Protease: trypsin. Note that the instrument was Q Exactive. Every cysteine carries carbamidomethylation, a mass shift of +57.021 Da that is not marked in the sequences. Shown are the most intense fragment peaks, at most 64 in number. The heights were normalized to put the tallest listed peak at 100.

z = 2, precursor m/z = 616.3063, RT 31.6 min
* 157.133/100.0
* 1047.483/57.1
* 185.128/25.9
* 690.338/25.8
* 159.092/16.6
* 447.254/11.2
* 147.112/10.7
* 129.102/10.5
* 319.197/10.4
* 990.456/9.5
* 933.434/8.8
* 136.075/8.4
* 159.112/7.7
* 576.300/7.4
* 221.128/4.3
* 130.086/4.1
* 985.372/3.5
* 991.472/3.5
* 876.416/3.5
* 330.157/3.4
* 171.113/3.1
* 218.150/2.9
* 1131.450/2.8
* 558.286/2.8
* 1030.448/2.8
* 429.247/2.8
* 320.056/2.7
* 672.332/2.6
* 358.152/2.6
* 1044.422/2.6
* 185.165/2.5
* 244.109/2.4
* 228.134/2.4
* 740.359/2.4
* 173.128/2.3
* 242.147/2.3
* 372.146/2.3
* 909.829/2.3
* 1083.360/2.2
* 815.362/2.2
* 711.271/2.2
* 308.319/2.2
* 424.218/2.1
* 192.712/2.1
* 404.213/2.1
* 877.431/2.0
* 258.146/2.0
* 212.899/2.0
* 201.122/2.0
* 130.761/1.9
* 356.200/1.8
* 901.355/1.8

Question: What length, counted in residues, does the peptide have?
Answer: 12 amino acid residues.

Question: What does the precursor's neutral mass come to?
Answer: Subtract 1.00728 from the m/z and multiply the result by 2: 1230.598 Da.

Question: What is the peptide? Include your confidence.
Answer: ALGGGWNEQTAK [very high]

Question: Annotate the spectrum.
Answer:
* 157.133 = a2
* 1047.483 = y10
* 185.128 = b2
* 690.338 = y6
* 159.092 = imm. W
* 447.254 = y4
* 147.112 = y1
* 129.102 = y1-H2O
* 319.197 = y3
* 990.456 = y9
* 933.434 = y8
* 576.300 = y5
* 130.086 = y1-NH3
* 876.416 = y7
* 171.113 = internal-LG
* 218.150 = y2
* 558.286 = y5-H2O
* 1030.448 = y10-NH3
* 429.247 = y4-H2O
* 672.332 = y6-H2O
* 358.152 = internal-GWN
* 244.109 = internal-GW
* 228.134 = internal-LGG
* 242.147 = b3
* 201.122 = y2-NH3

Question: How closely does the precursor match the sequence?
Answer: Compared with the calculated m/z (616.3069), the error amounts to -1.0 ppm.